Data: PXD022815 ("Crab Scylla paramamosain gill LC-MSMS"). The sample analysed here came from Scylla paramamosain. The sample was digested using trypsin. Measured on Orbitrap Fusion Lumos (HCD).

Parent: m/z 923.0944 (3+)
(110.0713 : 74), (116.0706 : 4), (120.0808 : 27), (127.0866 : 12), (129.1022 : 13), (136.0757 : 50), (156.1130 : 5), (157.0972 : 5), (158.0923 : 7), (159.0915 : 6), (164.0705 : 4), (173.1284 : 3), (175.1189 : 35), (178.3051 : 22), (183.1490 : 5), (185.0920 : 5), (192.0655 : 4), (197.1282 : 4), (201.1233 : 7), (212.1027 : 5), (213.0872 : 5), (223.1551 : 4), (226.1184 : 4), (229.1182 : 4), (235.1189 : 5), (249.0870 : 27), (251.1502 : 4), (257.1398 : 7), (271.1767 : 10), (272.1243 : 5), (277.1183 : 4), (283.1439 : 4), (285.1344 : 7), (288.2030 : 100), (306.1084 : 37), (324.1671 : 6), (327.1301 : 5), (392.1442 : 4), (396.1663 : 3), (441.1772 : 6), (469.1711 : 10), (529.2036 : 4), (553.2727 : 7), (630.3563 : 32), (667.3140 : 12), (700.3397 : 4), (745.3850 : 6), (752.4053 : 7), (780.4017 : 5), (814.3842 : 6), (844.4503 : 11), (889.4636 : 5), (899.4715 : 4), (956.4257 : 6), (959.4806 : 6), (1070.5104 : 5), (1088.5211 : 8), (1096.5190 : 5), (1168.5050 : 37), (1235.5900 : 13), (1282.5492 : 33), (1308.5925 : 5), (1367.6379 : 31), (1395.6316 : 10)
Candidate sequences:
* (+27.99)-YGGYFPSRPDNIHFEDVDGVADIR: 0.90
Precursor error: -2.2 ppm
Share of listed intensity explained: 84%
Bond coverage: 16 of 23
From protein: Tyrosinase copper-binding domain-containing protein (O3P69_015327, A0AAW0T520)
Precursor neutral mass: 2766.261 Da
Labelled peaks: {"y1": 175.1189, "y2": 288.2030, "y6": 630.3563, "y7": 745.3850, "y8": 844.4503, "y9": 959.4806, "y10": 1088.5211, "y11": 1235.5900, "b1": 192.0655, "b2": 249.0870, "b3": 306.1084, "b4": 469.1711, "b8": 956.4257, "b10": 1168.5050, "b11": 1282.5492, "b12": 1395.6316, "y1-NH3": 158.0923, "y2-NH3": 271.1767, "y10-H2O": 1070.5104, "a1": 164.0705, "a4": 441.1772, "a12": 1367.6379, "int. GV-CO": 129.1022, "int. GV": 157.0972, "int. PS": 185.0920, "int. DI-CO": 201.1233, "int. PD": 213.0872, "int. IH-CO": 223.1551, "int. DI": 229.1182, "int. IH": 251.1502, "int. HF-CO": 257.1398, "int. VDG": 272.1243, "int. FE": 277.1183, "int. HF": 285.1344, "int. PDN": 327.1301, "int. FED": 392.1442, "int. HFED": 529.2036, "int. PSRPD": 553.2727, "int. PSRPDN": 667.3140, "H immonium": 110.0713, "F immonium": 120.0808, "Y immonium": 136.0757}